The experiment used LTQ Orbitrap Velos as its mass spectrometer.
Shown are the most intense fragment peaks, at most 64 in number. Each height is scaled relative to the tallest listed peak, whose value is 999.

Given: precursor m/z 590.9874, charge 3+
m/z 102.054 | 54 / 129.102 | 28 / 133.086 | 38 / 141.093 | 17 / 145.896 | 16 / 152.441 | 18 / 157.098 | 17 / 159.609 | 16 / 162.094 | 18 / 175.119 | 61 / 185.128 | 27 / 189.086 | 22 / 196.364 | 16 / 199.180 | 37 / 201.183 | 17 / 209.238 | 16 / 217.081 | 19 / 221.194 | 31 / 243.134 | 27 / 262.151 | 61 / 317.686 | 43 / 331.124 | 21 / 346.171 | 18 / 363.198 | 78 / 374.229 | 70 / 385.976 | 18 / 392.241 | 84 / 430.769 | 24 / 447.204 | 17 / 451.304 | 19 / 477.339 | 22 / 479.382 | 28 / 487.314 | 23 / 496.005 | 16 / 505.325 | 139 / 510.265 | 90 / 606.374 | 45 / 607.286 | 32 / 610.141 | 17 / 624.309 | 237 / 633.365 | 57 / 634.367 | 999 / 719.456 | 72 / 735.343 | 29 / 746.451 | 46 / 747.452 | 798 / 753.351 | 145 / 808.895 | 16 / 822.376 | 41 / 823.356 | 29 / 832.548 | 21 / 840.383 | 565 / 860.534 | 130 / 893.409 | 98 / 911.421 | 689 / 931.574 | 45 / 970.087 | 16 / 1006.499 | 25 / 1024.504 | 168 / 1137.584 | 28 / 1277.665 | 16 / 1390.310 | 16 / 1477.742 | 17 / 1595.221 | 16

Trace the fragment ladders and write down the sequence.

Precursor (3+) at m/z 590.9874: neutral mass 1769.940 Da.

y ladder from the C-terminus, baseline water + proton = 19.018:
y1 175.119: +156.101 = R
y2 262.151: +87.032 = S
y3 363.198: +101.047 = T
y4 510.265: +147.067 = F
y5 624.309: +114.044 = N
y6 753.351: +129.042 = E
y7 840.383: +87.032 = S
y8 911.421: +71.038 = A
y9 1024.504: +113.083 = L/I
y10 1137.584: +113.080 = L/I
MH+ - last y ion: 633.36 = an unread stretch

Series: b; read from: N-terminus; start: a proton (1.007):
b1 392.241: +391.234 = S with the terminal +304.21
b2 505.325: +113.084 = L/I
b3 634.367: +129.042 = E
b4 747.452: +113.085 = L/I
b5 860.534: +113.082 = L/I
b6 931.574: +71.040 = A

The matched peptide reads (itraq8)-SLELIASENFTSR and has a calculated mass of 1769.947 Da. The ladders do not distinguish L from I.

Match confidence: almost certain
Peak annotations: 634.367 [b3], 747.452 [b4], 911.421 [y8], 840.383 [y7], 624.309 [y5], 1024.504 [y9], 753.351 [y6], 505.325 [b2], 860.534 [b5], 893.409 [y8-H2O], 510.265 [y4], 392.241 [b1], 363.198 [y3], 719.456 [a4], 262.151 [y2], 175.119 [y1], 102.054 [imm. E], 931.574 [b6], 606.374 [a3], 822.376 [y7-H2O], 607.286 [y5-NH3], 823.356 [y7-NH3], 735.343 [y6-H2O], 1137.584 [y10], 185.128 [internal IA], 243.134 [internal LE], 1006.499 [y9-H2O], 487.314 [b2-H2O], 189.086 [internal TS], 331.124 [internal SEN], 832.548 [a5], 217.081 [internal SE], 346.171 [y3-NH3], 447.204 [y8-H2O++]